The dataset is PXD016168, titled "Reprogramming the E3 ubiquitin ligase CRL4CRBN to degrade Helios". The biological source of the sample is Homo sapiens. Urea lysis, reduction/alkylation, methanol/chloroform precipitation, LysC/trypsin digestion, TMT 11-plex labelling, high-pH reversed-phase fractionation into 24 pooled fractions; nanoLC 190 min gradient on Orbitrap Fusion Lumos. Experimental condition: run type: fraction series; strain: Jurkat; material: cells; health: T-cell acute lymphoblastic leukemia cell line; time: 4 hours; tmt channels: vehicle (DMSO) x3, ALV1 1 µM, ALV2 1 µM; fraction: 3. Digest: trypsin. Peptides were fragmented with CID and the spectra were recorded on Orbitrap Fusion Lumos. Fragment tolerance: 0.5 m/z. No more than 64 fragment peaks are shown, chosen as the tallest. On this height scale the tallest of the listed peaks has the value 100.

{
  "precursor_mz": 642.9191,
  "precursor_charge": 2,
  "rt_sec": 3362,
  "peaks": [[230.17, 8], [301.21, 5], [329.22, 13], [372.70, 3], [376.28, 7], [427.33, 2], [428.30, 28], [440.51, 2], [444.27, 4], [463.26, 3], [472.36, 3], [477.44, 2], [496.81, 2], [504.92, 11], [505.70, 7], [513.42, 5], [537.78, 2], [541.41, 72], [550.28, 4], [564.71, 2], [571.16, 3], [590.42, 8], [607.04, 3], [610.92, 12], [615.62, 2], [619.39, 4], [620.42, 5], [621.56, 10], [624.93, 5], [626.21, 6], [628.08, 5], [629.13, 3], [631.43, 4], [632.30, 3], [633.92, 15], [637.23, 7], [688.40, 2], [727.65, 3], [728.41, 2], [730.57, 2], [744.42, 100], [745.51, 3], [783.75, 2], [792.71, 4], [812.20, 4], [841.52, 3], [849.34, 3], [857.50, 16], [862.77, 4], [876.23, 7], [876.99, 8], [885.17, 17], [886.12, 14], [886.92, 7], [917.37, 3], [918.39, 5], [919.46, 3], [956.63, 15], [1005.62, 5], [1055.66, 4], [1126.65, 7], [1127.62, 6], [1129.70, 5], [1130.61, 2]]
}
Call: (+229.16)-VVIPPSSK(+229.16), very high
Monoisotopic mass: 1283.8219 Da; Intensity explained: 55%; Bonds covered: 6 of 7; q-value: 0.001; Source protein: Myocyte-specific enhancer factor 2A (MEF2A, Q02078); Protein's organism: Homo sapiens; Residues the ladder does not order: none
Assignments: 301.21 [a1+]; 329.22 [b1+]; 372.70 [y5++]; 376.28 [y1+]; 428.30 [b2+]; 463.26 [y2+]; 513.42 [a3+]; 541.41 [b3+]; 550.28 [y3+]; 620.42 [b4-H2O+]; 633.92 [p-H2O++]; 744.42 [y5+]; 745.51 [y5+ isotope]; 857.50 [y6+]; 956.63 [y7+]